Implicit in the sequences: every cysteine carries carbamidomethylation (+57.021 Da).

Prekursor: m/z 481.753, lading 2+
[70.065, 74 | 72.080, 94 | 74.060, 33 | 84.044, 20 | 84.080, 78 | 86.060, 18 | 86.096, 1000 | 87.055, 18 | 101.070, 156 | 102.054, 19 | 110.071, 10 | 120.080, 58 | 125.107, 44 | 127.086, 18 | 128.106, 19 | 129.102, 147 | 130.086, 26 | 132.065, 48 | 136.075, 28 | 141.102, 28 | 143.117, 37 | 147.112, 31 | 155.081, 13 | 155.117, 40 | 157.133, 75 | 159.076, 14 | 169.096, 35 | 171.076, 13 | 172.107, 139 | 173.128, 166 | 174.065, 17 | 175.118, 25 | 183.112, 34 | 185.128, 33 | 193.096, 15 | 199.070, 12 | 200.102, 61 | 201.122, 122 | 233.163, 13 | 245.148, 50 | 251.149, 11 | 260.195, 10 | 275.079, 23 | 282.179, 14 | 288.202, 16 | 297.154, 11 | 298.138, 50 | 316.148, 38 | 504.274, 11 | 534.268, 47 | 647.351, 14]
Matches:
#1 LSDLGGCIK, moderate, 70%
Observed mass: 961.491 Da
Ions assigned: 147.11 = y1, 260.20 = y2, 534.27 = y5, 647.35 = y6, 201.12 = b2, 316.15 = b3, 129.10 = y1-H2O, 130.09 = y1-NH3, 183.11 = b2-H2O, 298.14 = b3-H2O, 173.13 = a2, 275.08 = internal-GGC, 84.08 = imm. K-NH3, 86.10 = imm. L/I

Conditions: Runs compare knockout and wild-type samples across two acquisition batches. The later batch pairs liver and lung samples from individual knockout and wild-type animals; the earlier batch splits samples into H and L groups. Peptides were produced with trypsin as the protease. Fragmented using HCD.